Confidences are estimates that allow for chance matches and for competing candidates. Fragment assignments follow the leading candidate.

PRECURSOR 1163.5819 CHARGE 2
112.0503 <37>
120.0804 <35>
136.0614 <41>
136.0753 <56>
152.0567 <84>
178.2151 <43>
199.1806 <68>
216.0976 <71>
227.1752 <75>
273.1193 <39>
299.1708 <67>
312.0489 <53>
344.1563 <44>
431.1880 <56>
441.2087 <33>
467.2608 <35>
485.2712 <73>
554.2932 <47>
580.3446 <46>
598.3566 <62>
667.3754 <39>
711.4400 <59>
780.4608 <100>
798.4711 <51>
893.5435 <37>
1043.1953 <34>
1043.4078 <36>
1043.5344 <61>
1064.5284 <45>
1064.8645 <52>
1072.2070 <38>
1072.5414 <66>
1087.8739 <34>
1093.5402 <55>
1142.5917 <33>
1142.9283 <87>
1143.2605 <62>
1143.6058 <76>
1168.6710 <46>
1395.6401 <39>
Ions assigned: 227.1752 b2 +LI, 598.3566 b7, 711.4400 b8 +L, 798.4711 b9 +S, 299.1708 y3-H2O, 580.3446 b7-H2O, 780.4608 b9-H2O, 893.5435 b10-H2O, 199.1806 a2, 273.1193 GSQ internal, 344.1563 GSQA internal, 120.0804 Imm-F, 136.0753 Imm-Y
Potential peptides: {"LILGSGGLSIGQAGEFDYSGSQAV": "low, 60%", "anything else": "low, 40%"}
Precursor neutral mass: 2325.149 Da

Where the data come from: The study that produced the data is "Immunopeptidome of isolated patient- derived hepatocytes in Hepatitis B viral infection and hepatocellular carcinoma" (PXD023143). This sample is of Homo sapiens origin. The sample: extract: HLA-I bound peptides (immunoprecipitation). Protease digestion: not performed. Spectra were recorded on Orbitrap Fusion Lumos using HCD fragmentation.